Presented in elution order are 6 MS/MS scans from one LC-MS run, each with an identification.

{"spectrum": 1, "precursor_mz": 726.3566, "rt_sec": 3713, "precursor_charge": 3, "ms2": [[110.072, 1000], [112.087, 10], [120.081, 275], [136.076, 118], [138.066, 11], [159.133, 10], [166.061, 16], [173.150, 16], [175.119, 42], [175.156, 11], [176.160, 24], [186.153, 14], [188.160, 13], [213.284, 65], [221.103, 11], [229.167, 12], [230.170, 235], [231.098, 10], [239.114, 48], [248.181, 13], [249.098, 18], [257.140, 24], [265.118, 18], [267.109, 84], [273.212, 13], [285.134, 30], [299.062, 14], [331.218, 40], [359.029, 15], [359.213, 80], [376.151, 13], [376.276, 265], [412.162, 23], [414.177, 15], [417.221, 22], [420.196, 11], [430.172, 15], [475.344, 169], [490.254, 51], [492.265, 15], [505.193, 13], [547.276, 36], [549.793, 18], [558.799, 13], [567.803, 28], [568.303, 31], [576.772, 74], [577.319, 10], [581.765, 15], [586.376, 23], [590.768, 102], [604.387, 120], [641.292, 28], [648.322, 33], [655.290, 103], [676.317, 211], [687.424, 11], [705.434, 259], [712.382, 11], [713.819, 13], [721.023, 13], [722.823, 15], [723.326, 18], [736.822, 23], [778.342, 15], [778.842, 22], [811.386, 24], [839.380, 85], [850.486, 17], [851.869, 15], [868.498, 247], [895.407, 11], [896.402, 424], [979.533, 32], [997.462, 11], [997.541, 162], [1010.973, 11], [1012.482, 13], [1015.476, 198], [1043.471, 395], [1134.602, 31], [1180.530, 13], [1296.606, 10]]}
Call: (tmt)-EMGEYGFHEYTEVK(tmt)
Match confidence: 99%
Molecular formula: C93[13C]8H147N19[15N]2O30S | Backbone bonds with an ion: 13 of 13 | Neutral mass: 2176.048 Da
Annotated peaks: 110.072 (immonium H) | 896.402 (b6) | 1043.471 (b7) | 120.081 (immonium F) | 376.276 (y1) | 705.434 (y4) | 868.498 (y5) | 230.170 (whole tag) | 676.317 (b4) | 1015.476 (a7) | 475.344 (y2) | 997.541 (y6) | 604.387 (y3) | 136.076 (immonium Y) | 655.290 (b9²⁺) | 590.768 (b8²⁺) | 839.380 (b5) | 267.109 (int(HE)) | 359.213 (b1) | 490.254 (b2) | 239.114 (int(HE-CO)) | 331.218 (a1) | 547.276 (b3) | 648.322 (a4) | 979.533 (y6-H2O) | 568.303 (y7²⁺ 13C) | 1134.602 (y7) | 285.134 (int(FH)) | 567.803 (y7²⁺) | 811.386 (a5) | 257.140 (int(FH-CO)) | 736.822 (b10²⁺) | 412.162 (int(HEY-H2O)) | 586.376 (y3-H2O) | 778.842 (b11-H2O²⁺ 13C) | 265.118 (int(YT)) | 249.098 (int(HE-H2O)) | 850.486 (y5-H2O) | 581.765 (b8-H2O²⁺) | 778.342 (b11-H2O²⁺) | 430.172 (int(HEY)) | 851.869 (b12²⁺) | 414.177 (int(FHE)) | 1180.530 (b8) | 558.799 (y7-H2O²⁺) | 687.424 (y4-H2O) | 231.098 (int(TE))

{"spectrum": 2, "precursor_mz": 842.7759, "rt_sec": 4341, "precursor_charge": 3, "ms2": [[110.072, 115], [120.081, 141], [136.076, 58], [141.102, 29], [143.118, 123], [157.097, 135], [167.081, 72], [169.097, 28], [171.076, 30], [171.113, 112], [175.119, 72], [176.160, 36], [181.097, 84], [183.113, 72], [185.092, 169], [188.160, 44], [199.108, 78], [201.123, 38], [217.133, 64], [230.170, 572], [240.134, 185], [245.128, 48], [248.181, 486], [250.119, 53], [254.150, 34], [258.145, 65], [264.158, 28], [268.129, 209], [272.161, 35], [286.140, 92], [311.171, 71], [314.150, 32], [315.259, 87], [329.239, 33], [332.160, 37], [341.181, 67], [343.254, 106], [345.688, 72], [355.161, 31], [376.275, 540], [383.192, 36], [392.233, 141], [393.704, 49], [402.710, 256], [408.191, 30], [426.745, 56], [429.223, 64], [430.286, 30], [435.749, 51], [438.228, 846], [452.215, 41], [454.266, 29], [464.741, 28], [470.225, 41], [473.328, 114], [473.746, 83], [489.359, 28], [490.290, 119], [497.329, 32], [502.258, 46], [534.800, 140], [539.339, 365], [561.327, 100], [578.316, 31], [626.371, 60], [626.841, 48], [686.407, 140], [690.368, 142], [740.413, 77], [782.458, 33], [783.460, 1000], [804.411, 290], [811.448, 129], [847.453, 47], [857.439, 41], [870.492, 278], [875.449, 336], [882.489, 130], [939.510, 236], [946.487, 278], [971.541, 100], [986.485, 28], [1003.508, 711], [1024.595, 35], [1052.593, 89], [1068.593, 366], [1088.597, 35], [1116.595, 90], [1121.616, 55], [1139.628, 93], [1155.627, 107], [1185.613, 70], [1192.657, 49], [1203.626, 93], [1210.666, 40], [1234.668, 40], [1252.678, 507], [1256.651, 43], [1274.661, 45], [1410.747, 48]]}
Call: (tmt)-IM(ox)AENAAGISAPSPTSPFYK(tmt)
Match confidence: 99%
Molecular formula: C108[13C]8H182N24[15N]2O34S | Backbone bonds with an ion: 19 of 19 | Neutral mass: 2525.306 Da
Annotated peaks: 783.460 (y4) | 1003.508 (b8) | 230.170 (whole tag) | 376.275 (y1) | 1252.678 (y9) | 1068.593 (y7) | 539.339 (y2) | 875.449 (b6) | 804.411 (b5) | 870.492 (y5) | 946.487 (b7) | 939.510 (b8-CH4SO) | 268.129 (int(SPT-H2O)) | 240.134 (int(GIS-H2O)) | 185.092 (int(PS)) | 690.368 (b4) | 120.081 (immonium F) | 392.233 (y4²⁺) | 534.800 (y7²⁺) | 686.407 (y3) | 157.097 (int(PS-CO)) | 882.489 (b7-CH4SO) | 811.448 (b6-CH4SO) | 143.118 (int(GI-CO)) | 490.290 (b2) | 171.113 (int(GI)) | 1155.627 (y8) | 343.254 (b1) | 971.541 (y6) | 561.327 (b3) | 1203.626 (b10) | 1139.628 (b10-CH4SO) | 286.140 (int(SPT)) | 1116.595 (b9) | 1052.593 (b9-CH4SO) | 315.259 (a1) | 181.097 (int(PT-H2O)) | 199.108 (int(PT)) | 740.413 (b5-CH4SO) | 183.113 (int(IS-H2O)) | 167.081 (int(PS-H2O)) | 1185.613 (b10-H2O) | 258.145 (int(GIS)) | 217.133 (int(PF-CO)) | 626.371 (b4-CH4SO) | 136.076 (immonium Y) | 426.745 (y5-H2O²⁺) | 435.749 (y5²⁺) | 245.128 (int(PF)) | 1410.747 (y11) | 626.841 (y9²⁺) | 847.453 (a6) | 1274.661 (b11) | 1256.651 (b11-H2O) | 470.225 (int(PSPTS)) | 857.439 (b6-H2O) | 1210.666 (b11-CH4SO) | 1234.668 (y9-H2O) | 201.123 (int(IS)) | 332.160 (int(SPF)) | 383.192 (int(PSPT)) | 272.161 (int(ISA)) | 1088.597 (a9) | 254.150 (int(ISA-H2O)) | 314.150 (int(NAAG)) | 497.329 (b3-CH4SO) | 578.316 (y8²⁺) | 408.191 (int(PFY)) | 141.102 (int(AP-CO)) | 986.485 (b8-NH3) | 169.097 (int(AP))

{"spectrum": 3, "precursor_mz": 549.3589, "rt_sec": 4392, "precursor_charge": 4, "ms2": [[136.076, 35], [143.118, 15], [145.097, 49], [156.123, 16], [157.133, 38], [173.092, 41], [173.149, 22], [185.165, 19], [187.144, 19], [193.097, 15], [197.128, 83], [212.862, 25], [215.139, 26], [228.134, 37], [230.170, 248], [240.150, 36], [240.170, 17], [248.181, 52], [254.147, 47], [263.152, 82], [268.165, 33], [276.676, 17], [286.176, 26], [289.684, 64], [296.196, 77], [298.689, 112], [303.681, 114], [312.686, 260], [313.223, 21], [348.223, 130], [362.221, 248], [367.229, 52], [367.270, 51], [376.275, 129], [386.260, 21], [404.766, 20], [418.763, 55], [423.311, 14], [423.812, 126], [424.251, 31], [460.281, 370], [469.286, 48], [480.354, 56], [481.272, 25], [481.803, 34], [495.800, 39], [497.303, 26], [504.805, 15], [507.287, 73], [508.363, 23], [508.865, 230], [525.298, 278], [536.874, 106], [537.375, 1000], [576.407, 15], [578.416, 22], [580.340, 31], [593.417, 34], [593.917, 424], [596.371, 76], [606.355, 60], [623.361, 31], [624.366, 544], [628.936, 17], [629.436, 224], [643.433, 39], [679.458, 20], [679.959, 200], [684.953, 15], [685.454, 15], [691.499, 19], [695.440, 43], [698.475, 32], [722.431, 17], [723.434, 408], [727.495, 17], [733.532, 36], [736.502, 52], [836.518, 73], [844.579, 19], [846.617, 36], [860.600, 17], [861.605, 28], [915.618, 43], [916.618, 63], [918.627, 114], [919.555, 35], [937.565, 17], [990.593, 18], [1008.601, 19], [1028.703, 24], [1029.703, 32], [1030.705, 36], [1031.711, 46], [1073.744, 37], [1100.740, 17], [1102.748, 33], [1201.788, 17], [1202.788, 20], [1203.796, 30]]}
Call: (tmt)-HGTVVLTALGGILK(tmt)K(tmt)
Match confidence: 99%
Molecular formula: C93[13C]12H183N22[15N]3O24 | Backbone bonds with an ion: 14 of 14 | Neutral mass: 2193.406 Da
Annotated peaks: 537.375 (y6²⁺) | 624.366 (b4) | 593.917 (y7²⁺) | 723.434 (b5) | 460.281 (b7-H2O²⁺) | 525.298 (b3) | 312.686 (b4²⁺) | 362.221 (b5²⁺) | 230.170 (whole tag) | 508.865 (y5²⁺) | 629.436 (y8²⁺) | 679.959 (y9²⁺) | 376.275 (y1) | 423.812 (y3²⁺) | 303.681 (b4-H2O²⁺) | 197.128 (int(LT-H2O)) | 263.152 (b3²⁺) | 596.371 (a4) | 507.287 (b3-H2O) | 836.518 (b6) | 606.355 (b4-H2O) | 480.354 (y4²⁺) | 418.763 (b6²⁺) | 736.502 (y10²⁺) | 367.229 (b1) | 367.270 (y2²⁺) | 145.097 (int(TA-CO)) | 469.286 (b7²⁺) | 254.147 (b3-H2O²⁺) | 695.440 (a5) | 173.092 (int(TA)) | 495.800 (b8-H2O²⁺) | 228.134 (int(LGG)) | 1073.744 (y6) | 846.617 (y3) | 733.532 (y2) | 919.555 (b7-H2O) | 268.165 (int(LTA-H2O)) | 424.251 (b2) | 215.139 (int(LT)) | 497.303 (a3) | 286.176 (int(LTA)) | 1008.601 (b8) | 187.144 (int(LT-CO)) | 990.593 (b8-H2O) | 727.495 (y10-H2O²⁺) | 937.565 (b7) | 504.805 (b8²⁺)

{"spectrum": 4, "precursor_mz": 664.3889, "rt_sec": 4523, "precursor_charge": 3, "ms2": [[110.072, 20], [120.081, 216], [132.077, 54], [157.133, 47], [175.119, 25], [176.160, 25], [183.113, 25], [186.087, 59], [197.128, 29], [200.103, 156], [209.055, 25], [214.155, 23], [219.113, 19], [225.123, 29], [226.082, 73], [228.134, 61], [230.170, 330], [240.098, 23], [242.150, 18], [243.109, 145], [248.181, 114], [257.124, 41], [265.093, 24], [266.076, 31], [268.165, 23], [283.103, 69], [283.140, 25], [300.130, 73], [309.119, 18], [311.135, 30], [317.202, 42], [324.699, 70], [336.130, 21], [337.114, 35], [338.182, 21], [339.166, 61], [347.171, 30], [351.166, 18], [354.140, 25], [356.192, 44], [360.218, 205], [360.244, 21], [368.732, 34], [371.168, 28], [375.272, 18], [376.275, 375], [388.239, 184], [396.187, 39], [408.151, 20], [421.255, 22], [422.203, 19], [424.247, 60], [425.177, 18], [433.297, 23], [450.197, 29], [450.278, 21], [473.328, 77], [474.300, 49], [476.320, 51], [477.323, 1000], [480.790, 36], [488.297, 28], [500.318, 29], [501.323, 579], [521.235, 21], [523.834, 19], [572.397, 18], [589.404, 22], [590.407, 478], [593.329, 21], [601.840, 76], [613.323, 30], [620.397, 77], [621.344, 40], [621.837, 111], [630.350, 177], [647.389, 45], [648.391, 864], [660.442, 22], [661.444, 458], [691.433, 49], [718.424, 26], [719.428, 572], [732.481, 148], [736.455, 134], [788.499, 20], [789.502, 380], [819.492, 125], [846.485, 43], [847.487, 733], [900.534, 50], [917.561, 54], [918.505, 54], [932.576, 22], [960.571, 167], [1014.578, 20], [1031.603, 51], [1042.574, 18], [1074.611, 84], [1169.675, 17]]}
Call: (tmt)-SALFAQLNQGAAITK(tmt)
Match confidence: 99%
Molecular formula: C84[13C]8H153N21[15N]2O25 | Backbone bonds with an ion: 14 of 14 | Neutral mass: 1990.145 Da
Annotated peaks: 477.323 (y2) | 648.391 (b4) | 847.487 (b6) | 501.323 (b3) | 719.428 (b5) | 590.407 (y3) | 661.444 (y4) | 789.502 (y6) | 376.275 (y1) | 230.170 (whole tag) | 120.081 (immonium F) | 388.239 (b2) | 960.571 (b7) | 200.103 (int(AQ)) | 732.481 (y5) | 243.109 (int(NQ)) | 819.492 (a6) | 1074.611 (b8) | 620.397 (a4) | 473.328 (a3) | 300.130 (int(NQG)) | 228.134 (int(LN)) | 186.087 (int(QG)) | 917.561 (y7) | 1031.603 (y8) | 900.534 (y7-NH3) | 691.433 (a5) | 356.192 (int(QLN)) | 317.202 (b1) | 257.124 (int(QGA)) | 347.171 (int(FAQ)) | 371.168 (int(NQGA)) | 214.155 (int(QL-CO)) | 932.576 (a7) | 360.244 (a2) | 450.278 (y7-H2O²⁺) | 1014.578 (y8-NH3) | 219.113 (int(FA)) | 242.150 (int(QL)) | 572.397 (y3-H2O)

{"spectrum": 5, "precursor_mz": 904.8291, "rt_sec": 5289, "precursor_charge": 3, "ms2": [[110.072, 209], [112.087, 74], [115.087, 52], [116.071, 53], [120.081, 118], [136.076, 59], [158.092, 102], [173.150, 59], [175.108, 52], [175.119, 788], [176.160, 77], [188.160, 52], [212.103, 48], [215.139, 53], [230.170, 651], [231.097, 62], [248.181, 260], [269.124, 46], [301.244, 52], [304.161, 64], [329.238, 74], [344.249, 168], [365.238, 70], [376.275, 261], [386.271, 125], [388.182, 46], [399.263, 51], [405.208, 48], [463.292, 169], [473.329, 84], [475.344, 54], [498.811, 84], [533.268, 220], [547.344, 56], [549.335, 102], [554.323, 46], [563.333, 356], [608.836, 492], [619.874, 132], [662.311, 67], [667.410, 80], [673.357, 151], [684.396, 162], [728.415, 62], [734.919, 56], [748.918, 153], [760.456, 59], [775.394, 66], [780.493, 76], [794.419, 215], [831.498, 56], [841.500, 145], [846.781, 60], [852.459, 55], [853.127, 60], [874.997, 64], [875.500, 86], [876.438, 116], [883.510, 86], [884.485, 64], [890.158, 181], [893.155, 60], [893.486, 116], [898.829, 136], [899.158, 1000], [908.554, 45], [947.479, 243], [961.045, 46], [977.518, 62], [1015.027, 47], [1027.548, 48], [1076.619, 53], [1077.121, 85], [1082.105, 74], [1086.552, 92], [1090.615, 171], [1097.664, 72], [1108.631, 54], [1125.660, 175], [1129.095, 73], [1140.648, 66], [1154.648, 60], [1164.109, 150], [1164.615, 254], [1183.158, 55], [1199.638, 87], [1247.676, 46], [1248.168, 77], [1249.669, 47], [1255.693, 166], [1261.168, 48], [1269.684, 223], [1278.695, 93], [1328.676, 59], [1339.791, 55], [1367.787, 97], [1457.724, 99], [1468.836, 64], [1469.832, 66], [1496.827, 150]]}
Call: (tmt)-RANLLQAEIEELRATLEQTER
Match confidence: 99%
Molecular formula: C112[13C]4H199N34[15N]O39 | Backbone bonds with an ion: 17 of 20 | Neutral mass: 2711.465 Da
Annotated peaks: 899.158 (precursor-NH3³⁺) | 175.119 (y1) | 230.170 (whole tag) | 608.836 (y10²⁺) | 563.333 (b8²⁺) | 1164.615 (y20²⁺ 13C) | 947.479 (y8) | 1269.684 (b20²⁺) | 533.268 (y4) | 794.419 (y13²⁺) | 1125.660 (b8) | 1090.615 (b17²⁺) | 463.292 (b6²⁺) | 684.396 (b10²⁺) | 748.918 (b11²⁺) | 673.357 (y11²⁺) | 1164.109 (y20²⁺) | 1496.827 (b11) | 898.829 (precursor-H2O³⁺) | 619.874 (b9²⁺) | 386.271 (b1) | 876.438 (y7) | 158.092 (y1-NH3) | 1457.724 (y12-NH3) | 1367.787 (b10) | 1086.552 (y9-NH3) | 1199.638 (y10-NH3) | 883.510 (b13²⁺) | 875.500 (b13-NH3²⁺ 13C) | 498.811 (b7²⁺) | 667.410 (b4-NH3) | 780.493 (b5-NH3) | 1082.105 (b17-NH3²⁺) | 112.087 (immonium R-NH3) | 1097.664 (a8) | 662.311 (y5) | 1469.832 (a11 13C) | 775.394 (y6) | 874.997 (b13-NH3²⁺) | 1468.836 (a11) | 304.161 (y2) | 231.097 (int(TE)) | 1154.648 (b18²⁺) | 1328.676 (y11-NH3) | 1339.791 (a10) | 1108.631 (b8-NH3) | 215.139 (int(TL)) | 399.263 (b5²⁺) | 1261.168 (b20-NH3²⁺) | 405.208 (y3) | 1015.027 (y17²⁺) | 554.323 (b3-NH3) | 961.045 (b15-NH3²⁺) | 388.182 (y3-NH3) | 908.554 (b6-NH3)

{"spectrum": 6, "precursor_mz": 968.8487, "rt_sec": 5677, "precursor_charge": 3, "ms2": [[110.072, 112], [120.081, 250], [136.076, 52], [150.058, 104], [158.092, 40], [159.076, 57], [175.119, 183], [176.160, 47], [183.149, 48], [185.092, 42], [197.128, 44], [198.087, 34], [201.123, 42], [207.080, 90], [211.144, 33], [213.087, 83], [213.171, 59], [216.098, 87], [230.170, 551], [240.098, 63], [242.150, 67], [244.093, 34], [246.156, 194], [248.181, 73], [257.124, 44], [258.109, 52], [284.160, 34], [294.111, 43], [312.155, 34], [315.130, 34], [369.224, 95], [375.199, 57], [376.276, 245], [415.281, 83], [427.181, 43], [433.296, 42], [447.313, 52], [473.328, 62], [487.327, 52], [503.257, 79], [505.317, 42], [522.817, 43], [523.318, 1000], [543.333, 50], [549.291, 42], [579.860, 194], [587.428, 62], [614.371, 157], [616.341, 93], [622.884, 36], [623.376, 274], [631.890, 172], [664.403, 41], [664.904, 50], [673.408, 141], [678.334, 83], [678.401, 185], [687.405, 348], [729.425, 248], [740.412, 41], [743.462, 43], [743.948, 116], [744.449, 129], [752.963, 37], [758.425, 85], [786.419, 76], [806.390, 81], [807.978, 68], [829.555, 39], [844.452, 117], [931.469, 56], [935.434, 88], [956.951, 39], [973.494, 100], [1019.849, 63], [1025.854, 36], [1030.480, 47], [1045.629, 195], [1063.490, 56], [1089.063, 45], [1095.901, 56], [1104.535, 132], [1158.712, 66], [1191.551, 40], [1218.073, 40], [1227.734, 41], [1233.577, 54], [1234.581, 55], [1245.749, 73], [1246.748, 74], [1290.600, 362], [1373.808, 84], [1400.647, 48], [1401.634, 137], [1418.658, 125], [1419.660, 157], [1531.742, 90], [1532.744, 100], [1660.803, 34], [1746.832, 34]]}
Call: (tmt)-K(tmt)LETDISQLQGEMEDILQEAR
Match confidence: 99%
Molecular formula: C118[13C]8H212N30[15N]2O43S | Backbone bonds with an ion: 18 of 20 | Neutral mass: 2903.524 Da
Annotated peaks: 523.318 (b5²⁺) | 230.170 (whole tag) | 1290.600 (y11) | 687.405 (b8²⁺) | 623.376 (b7²⁺) | 729.425 (y6) | 1045.629 (b5) | 579.860 (b6²⁺) | 246.156 (y2) | 678.401 (b8-H2O²⁺) | 175.119 (y1) | 1419.660 (y12 13C) | 614.371 (b7-H2O²⁺) | 1401.634 (y12-NH3) | 1104.535 (y9) | 744.449 (b9²⁺ 13C) | 1418.658 (y12) | 844.452 (y7) | 743.948 (b9²⁺) | 973.494 (y8) | 1532.744 (y13 13C) | 616.341 (y5) | 1531.742 (y13) | 216.098 (int(SQ)) | 1373.808 (b8) | 415.281 (b3²⁺) | 503.257 (y4) | 1246.748 (b7 13C) | 1245.749 (b7) | 807.978 (b10²⁺) | 242.150 (int(QL)) | 1158.712 (b6) | 240.098 (int(QE-H2O)) | 587.428 (b1) | 375.199 (y3) | 1234.581 (y10 13C) | 1233.577 (y10) | 258.109 (int(QE)) | 1400.647 (y12-H2O) | 201.123 (int(IS)) | 1227.734 (b7-H2O) | 158.092 (y1-NH3) | 829.555 (b3) | 1746.832 (y15) | 315.130 (int(QGE)) | 198.087 (int(SQ-H2O))

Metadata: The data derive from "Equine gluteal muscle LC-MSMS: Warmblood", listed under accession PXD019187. organism=Equus caballus. Snap-frozen gluteal muscle in RIPA buffer; FASP trypsin digest; C18 desalting; TMT10 labelling, pooled; OFFGEL fractionation into 12 fractions; EASY-nLC 1200 C18 nano-LC; Q Exactive HF-X, top 20 HCD. Experimental condition: strain: Warmblood; material: gluteus medius muscle; mixed groups: myofibrillar myopathy and control horses in one TMT10 set; extract: RIPA buffer protein extract, tryptic peptides. Proteolytic enzyme: trypsin.